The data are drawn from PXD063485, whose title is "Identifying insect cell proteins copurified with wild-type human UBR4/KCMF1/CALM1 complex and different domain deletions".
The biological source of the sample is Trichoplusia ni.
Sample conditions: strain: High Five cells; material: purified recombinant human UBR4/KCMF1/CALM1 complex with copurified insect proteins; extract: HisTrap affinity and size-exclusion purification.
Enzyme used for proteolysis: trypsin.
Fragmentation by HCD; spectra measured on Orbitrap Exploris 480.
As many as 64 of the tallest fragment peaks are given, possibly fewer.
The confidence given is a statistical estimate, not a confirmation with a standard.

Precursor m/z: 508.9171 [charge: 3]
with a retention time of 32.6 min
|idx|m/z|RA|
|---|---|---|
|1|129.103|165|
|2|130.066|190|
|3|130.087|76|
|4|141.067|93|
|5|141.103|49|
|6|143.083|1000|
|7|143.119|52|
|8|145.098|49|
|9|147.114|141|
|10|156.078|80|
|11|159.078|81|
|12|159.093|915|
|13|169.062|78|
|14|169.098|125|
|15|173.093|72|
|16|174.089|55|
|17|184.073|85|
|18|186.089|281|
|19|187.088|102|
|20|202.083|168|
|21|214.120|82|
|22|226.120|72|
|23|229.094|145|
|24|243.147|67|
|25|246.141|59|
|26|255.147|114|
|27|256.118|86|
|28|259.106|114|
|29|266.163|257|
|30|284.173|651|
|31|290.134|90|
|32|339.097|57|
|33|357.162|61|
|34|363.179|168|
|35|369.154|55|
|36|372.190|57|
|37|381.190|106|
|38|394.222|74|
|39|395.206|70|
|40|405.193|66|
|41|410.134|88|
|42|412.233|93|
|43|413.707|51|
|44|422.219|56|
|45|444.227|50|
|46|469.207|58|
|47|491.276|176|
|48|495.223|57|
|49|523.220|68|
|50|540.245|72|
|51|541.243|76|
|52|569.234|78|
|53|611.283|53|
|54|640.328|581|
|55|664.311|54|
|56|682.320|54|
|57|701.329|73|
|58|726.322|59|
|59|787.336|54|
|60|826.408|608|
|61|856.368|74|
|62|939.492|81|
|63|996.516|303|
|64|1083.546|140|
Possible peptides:
1. AAANNSGLWMPQHK, probability 99%
Molecular formula: C66H101N21O19S
Theoretical neutral mass: 1523.7303 Da
Mass error: -0.6 ppm
Explained intensity: 75%
Cleavages seen: 11 of 13
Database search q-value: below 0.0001
Source protein: Zinc finger protein Xfin-like (LOC113504581, A0A7E5WRG6)
Protein positions: 1314-1327
Neutral mass: 1523.729 Da
Stretches of unproven order: none
Identified fragments: 147.114 (y(1)), 284.173 (y(2)), 412.233 (y(3)), 255.147 (y(4) 2+), 640.328 (y(5)), 826.408 (y(6)), 413.707 (y(6) 2+), 939.492 (y(7)), 996.516 (y(8)), 1083.546 (y(9)), 143.083 (b(2)), 214.120 (b(3)), 129.103 (y(1)-H2O), 130.087 (y(1)-NH3), 266.163 (y(2)-H2O), 394.222 (y(3)-H2O), 395.206 (y(3)-NH3), 491.276 (y(4)-H2O), 405.193 (y(6)-NH3 2+), 569.234 (b(7)-NH3), 682.320 (b(8)-NH3), 174.089 (int NS-CO), 184.073 (int NS-H2O), 186.089 (int AN), 202.083 (int NS), 226.120 (int PQ), 229.094 (int NN), 259.106 (int NSG), 357.162 (int MPQ), 363.179 (int PQH), 372.190 (int NSGL), 444.227 (int SGLW), 159.093 (imm(W))